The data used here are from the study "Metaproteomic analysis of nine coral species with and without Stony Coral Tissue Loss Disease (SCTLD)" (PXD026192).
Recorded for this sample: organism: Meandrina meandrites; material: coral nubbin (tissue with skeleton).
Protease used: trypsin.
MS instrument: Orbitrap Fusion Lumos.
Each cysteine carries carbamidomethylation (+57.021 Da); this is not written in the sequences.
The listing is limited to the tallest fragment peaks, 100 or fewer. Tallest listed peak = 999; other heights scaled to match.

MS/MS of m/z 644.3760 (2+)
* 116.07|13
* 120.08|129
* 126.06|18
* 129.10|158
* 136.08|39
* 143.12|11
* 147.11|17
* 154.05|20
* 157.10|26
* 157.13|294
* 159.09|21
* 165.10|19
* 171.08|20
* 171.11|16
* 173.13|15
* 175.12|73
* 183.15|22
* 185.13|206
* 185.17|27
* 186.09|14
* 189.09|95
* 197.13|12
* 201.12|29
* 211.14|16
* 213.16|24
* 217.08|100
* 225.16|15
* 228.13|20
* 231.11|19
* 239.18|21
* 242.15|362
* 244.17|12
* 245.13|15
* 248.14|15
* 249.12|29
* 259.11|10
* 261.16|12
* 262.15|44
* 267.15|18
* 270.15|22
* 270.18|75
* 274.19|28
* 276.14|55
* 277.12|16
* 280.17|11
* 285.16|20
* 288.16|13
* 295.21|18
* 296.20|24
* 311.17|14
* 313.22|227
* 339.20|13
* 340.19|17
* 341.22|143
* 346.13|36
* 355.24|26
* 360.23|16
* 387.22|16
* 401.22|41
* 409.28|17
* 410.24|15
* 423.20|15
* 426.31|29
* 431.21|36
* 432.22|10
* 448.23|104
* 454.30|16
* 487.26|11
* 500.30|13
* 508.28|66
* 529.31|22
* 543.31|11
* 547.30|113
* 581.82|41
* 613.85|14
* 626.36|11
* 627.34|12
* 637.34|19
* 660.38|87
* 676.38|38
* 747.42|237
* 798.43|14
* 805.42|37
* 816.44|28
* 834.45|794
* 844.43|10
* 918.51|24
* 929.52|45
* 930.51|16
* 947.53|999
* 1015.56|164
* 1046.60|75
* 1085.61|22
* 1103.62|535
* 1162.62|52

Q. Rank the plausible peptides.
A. ALGVLSSLVWSR, probability 0.99

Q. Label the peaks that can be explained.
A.
175.12 y1 +R
262.15 y2 +S
448.23 y3 +W
547.30 y4 +V
660.38 y5 +L
747.42 y6 +S
834.45 y7 +S
947.53 y8 +L
1046.60 y9 +V
1103.62 y10 +G
185.13 b2 +AL
242.15 b3 +G
341.22 b4 +V
454.30 b5 +L
245.13 y2-NH3
431.21 y3-NH3
816.44 y7-H2O
929.52 y8-H2O
930.51 y8-NH3
1085.61 y10-H2O
543.31 y10-H2O^2
157.13 a2
313.22 a4
426.31 a5
129.10 GV-CO internal
143.12 LG-CO internal
157.10 GV internal
171.11 LG internal
173.13 LS-CO internal
185.17 VL-CO internal
201.12 LS internal
213.16 VL internal
270.15 LSS-H2O internal
270.18 LGV internal
288.16 LSS internal
159.09 imm W

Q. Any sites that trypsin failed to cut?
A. There are none.

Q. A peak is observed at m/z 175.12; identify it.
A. m/z 175.12, ion y1, the last residue (R), charge 1+.

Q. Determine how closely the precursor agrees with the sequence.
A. The mass error is +2.2 ppm, as the calculated m/z is 644.3746.